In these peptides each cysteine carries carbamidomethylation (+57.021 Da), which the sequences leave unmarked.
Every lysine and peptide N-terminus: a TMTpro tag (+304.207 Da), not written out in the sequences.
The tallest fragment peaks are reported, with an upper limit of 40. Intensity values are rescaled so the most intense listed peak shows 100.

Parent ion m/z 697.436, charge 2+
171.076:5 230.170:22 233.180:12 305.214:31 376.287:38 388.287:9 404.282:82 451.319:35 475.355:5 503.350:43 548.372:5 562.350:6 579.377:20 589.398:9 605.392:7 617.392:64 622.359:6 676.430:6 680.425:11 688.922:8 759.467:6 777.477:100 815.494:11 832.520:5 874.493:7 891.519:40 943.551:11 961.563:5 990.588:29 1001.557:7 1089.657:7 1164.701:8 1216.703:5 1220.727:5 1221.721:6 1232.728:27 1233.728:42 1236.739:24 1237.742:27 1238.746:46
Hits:
* VVNPTQK - very strong, 99%
PTMs: only the fixed ones; Theoretical neutral mass: 1392.8586 Da; Intensity explained: 66%; Bond coverage: 6 of 6; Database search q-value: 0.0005; Residues whose order the peaks leave open: none
Fragment annotation:
- y4, 777.48
- b1, 404.28
- b3, 617.39
- b2, 503.35
- y5, 891.52
- a1, 376.29
- y1, 451.32
- cleaved tag, 305.21
- y6, 990.59
- y2, 579.38
- y3, 680.43
- b5, 815.49
- b6, 943.55
- a3, 589.40
- precursor-NH3(2+), 688.92
- y5-NH3, 874.49
- y4-H2O, 759.47
- y2-NH3, 562.35
- a2, 475.36

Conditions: Biological source: Homo sapiens. Enzyme used for proteolysis: trypsin. Fragmentation by HCD; spectra measured on Orbitrap Exploris 480.